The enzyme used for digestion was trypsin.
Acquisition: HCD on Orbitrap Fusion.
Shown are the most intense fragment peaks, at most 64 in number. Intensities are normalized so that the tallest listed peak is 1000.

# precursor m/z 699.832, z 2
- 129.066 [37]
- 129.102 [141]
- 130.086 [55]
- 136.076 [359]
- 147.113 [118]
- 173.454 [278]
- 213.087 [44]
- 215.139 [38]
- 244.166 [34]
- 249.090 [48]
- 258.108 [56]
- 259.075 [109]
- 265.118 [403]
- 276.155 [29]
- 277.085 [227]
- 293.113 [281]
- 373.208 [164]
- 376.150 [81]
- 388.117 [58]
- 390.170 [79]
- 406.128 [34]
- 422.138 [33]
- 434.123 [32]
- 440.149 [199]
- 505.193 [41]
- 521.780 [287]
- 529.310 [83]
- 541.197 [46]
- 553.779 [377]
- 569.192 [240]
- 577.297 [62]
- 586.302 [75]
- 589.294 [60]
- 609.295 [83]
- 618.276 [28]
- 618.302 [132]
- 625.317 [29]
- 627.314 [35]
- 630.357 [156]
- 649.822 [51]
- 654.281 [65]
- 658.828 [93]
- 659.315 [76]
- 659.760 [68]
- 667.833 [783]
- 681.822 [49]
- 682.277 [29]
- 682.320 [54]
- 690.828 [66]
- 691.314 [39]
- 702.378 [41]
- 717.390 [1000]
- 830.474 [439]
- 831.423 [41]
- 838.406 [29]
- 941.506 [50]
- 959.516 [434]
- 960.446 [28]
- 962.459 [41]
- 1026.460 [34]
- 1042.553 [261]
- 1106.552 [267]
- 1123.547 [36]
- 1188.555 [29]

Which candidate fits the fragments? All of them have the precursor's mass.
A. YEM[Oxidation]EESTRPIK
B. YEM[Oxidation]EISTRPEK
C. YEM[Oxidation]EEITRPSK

The answer is B.

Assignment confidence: 99%
Peak labels: y1 (147.11) | y2 (276.16) | y3 (373.21) | y4 (529.31) | y5 (630.36) | y6 (717.39) | y7 (830.47) | y8 (959.52) | y9 (1106.55) | y9^2 (553.78) | y10^2 (618.30) | b2 (293.11) | b3 (440.15) | b4 (569.19) | b5 (682.28) | b8 (1026.46) | y1-H2O (129.10) | y1-NH3 (130.09) | y8-H2O (941.51) | y9-CH4SO (1042.55) | y9-CH4SO^2 (521.78) | y10-CH4SO^2 (586.30) | y10-H2O^2 (609.30) | b3-CH4SO (376.15) | b3-H2O (422.14) | b4-CH4SO (505.19) | b5-CH4SO (618.28) | b8-CH4SO (962.46) | b10-CH4SO (1188.56) | a2 (265.12) | a4 (541.20) | a5 (654.28) | p-CH4SO^2 (667.83) | p-H2O^2 (690.83) | p-NH3^2 (691.31) | internal EM[Oxidation]-CO (249.09) | internal EM[Oxidation]-H2O (259.08) | internal EM[Oxidation] (277.09) | internal EM[Oxidation]E-H2O (388.12) | internal M[Oxidation]EI (390.17) | internal EM[Oxidation]E (406.13) | immonium Y (136.08)